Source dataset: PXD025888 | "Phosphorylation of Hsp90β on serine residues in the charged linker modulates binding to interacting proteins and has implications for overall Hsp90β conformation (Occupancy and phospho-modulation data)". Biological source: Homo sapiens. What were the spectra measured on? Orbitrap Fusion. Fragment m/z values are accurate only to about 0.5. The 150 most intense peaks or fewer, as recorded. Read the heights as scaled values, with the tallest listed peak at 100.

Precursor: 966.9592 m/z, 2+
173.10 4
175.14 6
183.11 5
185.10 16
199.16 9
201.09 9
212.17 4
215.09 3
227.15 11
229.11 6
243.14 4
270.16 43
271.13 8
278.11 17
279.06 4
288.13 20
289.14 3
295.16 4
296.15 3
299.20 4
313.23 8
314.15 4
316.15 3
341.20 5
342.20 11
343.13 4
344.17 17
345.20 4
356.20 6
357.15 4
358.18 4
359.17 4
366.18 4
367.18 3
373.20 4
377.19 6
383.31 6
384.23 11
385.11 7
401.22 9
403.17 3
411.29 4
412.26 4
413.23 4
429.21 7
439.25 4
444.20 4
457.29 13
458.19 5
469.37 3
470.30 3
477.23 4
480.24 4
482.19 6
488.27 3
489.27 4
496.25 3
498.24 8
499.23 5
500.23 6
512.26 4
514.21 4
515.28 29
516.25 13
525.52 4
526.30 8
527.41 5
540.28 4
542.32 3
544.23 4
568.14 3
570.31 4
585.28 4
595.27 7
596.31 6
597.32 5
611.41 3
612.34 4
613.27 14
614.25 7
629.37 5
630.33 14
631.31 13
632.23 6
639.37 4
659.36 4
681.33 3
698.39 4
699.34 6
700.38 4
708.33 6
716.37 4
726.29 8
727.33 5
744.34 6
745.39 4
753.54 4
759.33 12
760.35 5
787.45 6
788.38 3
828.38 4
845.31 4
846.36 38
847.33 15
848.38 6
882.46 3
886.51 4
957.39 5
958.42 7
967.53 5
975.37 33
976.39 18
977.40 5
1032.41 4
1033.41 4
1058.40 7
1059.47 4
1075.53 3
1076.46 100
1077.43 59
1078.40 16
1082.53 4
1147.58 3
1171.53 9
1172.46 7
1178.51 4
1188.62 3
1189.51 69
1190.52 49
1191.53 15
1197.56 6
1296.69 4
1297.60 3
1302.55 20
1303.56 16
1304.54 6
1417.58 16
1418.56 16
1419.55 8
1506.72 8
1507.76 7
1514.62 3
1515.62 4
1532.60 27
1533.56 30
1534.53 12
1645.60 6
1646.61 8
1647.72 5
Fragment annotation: y1 185.10 | y2 313.23 | y3 384.23 | y4 515.28 | y5 630.33 | y6 759.33 | y7 846.36 | y8 975.37 | y9 1076.46 | y10 1189.51 | y11 1302.55 | y12 1417.58 | y13 1532.60 | b2 175.14 | b3 288.13 | b4 401.22 | b5 516.25 | b6 631.31 | b7 744.34 | y2-H2O 295.16 | y3-H2O 366.18 | y7-H2O 828.38 | y8-H2O 957.39 | y9-H2O 1058.40 | y10-H2O 1171.53 | y13-H2O 1514.62 | y13-NH3 1515.62 | b3-H2O 270.16 | b7-H2O 726.29 | a4 373.20 | a7 716.37 | b6-H2O or y5-NH3 613.27 | b6 isotope 632.23 | y6 isotope 760.35 | y7 isotope 847.33 | y8 isotope 976.39 | y9 isotope 1077.43 | y10 isotope 1190.52 | y13 isotope 1533.56
Best candidate: SSLLDDLLTESEDMAQR[Label:13C(6)15N(4)]
Match confidence: 0.99
Other candidates: none found
PTMs: a heavy SILAC label on R17
Intensity explained: 55%
Bonds covered: 15 of 16
Protein: Dynamin-1-like protein (DNM1L, O00429)
Protein positions: 693-709